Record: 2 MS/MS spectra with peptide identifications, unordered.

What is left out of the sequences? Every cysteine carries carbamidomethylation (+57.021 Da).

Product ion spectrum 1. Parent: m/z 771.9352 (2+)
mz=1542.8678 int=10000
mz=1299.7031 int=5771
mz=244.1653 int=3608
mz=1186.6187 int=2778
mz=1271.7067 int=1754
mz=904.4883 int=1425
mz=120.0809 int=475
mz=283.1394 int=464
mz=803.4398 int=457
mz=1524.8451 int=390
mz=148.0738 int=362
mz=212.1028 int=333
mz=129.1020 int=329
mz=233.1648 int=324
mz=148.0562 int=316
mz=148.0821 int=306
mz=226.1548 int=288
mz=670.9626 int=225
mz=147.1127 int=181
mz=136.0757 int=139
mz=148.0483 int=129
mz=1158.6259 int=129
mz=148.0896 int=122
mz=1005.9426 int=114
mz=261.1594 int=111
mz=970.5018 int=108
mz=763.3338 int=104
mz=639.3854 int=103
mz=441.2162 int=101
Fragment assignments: y1 (147.1127), y2 (244.1653), y6 (639.3854), b6 (803.4398), b7 (904.4883), b10 (1186.6187), b11 (1299.7031), y1-18 (129.1020), y2-18 (226.1548), a10 (1158.6259), a11 (1271.7067), p (1542.8678), int. PN (212.1028), int. PNA (283.1394), imm(Y) (136.0757)
Rank 1: QRYEILTPNAIPK
ID confidence: strong, 90%
Precursor mass error: -0.5 ppm
Share of listed intensity explained: 90%
Bonds covered: 5 of 12
Observed mass: 1541.856 Da

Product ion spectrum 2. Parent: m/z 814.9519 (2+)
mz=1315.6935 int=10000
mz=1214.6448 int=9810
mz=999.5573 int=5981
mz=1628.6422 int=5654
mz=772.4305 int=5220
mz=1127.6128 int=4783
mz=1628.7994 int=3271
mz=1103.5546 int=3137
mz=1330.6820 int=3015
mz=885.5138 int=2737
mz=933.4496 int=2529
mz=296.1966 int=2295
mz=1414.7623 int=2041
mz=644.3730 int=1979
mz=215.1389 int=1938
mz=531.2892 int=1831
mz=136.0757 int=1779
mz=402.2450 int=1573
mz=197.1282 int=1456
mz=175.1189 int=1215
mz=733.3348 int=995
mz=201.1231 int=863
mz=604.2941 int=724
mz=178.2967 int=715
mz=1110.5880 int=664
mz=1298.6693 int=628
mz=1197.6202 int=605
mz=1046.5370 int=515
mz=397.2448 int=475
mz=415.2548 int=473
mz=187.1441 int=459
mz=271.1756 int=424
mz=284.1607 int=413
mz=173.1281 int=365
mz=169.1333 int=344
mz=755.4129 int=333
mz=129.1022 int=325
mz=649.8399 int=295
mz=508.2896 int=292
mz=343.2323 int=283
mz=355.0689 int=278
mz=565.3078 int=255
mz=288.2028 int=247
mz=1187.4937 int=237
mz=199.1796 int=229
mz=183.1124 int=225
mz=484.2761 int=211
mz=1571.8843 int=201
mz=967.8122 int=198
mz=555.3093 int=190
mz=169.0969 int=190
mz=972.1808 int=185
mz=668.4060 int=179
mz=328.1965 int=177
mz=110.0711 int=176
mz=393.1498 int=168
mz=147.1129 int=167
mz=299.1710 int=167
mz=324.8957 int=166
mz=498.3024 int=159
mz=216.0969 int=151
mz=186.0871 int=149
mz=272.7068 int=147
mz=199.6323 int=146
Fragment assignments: y1 (175.1189), y2 (288.2028), y3 (402.2450), y4 (531.2892), y5 (644.3730), y6 (772.4305), y7 (885.5138), y8 (999.5573), y9 (1127.6128), y10 (1214.6448), y11 (1315.6935), y12 (1414.7623), b2 (215.1389), b4 (415.2548), y2-17 (271.1756), y9-17 (1110.5880), y9-18^2 (555.3093), y10-17 (1197.6202), y11-17 (1298.6693), y11-17^2 (649.8399), b2-18 (197.1282), b3-18 (296.1966), b4-18 (397.2448), b5-18 (484.2761), a2 (187.1441), int. TV-28 (173.1281), int. TV-18 (183.1124), int. TV (201.1231), int. SQ (216.0969)
Rank 1: LTVTSQNLQLENLR
ID confidence: very strong, 99%
Precursor mass error: -0.1 ppm
Share of listed intensity explained: 68%
Bonds covered: 12 of 13
Protein: HLA class II histocompatibility antigen gamma chain (CD74, P04233)
Protein's organism: Homo sapiens
Observed mass: 1627.889 Da

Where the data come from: Sample species: Homo sapiens. The digesting enzyme was trypsin. MS instrument: Orbitrap Fusion Lumos. These are deconvoluted peaks, so an ion of higher charge, the precursor included, can appear at its 1+ m/z.